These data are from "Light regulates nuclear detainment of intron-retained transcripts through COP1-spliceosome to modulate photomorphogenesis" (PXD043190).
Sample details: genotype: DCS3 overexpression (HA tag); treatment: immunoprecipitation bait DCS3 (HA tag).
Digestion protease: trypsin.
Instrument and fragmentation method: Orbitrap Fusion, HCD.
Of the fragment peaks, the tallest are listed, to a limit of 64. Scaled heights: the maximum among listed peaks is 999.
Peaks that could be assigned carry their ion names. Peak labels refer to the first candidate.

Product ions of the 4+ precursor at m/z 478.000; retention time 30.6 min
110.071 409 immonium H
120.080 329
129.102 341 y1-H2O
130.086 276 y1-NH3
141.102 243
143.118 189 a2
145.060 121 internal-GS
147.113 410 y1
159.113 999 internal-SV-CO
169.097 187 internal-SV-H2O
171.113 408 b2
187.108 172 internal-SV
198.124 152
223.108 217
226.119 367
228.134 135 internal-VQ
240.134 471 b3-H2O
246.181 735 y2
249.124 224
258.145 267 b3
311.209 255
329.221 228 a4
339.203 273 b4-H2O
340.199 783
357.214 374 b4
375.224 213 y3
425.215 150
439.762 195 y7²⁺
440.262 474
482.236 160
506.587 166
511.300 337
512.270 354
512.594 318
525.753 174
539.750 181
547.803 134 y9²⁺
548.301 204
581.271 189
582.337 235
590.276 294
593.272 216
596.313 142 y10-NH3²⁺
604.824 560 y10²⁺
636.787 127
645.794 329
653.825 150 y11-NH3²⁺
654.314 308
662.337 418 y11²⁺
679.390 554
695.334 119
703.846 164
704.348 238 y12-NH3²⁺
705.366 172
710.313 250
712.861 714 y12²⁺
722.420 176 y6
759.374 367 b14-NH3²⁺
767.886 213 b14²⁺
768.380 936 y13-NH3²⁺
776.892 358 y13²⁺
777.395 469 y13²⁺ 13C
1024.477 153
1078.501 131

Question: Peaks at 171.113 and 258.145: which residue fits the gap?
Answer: The two peaks differ by 87.032; this matches serine (S), residue mass 87.032.

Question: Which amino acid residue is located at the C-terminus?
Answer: Residue: lysine (K).

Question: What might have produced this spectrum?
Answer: LGSVQTDNTDRPIHEVK - 99%
Probable second peptide in the scan: FEPAAPPAR [z=2] - y4 at 440.262, y5 at 511.300, y6 at 582.337, y7 at 679.390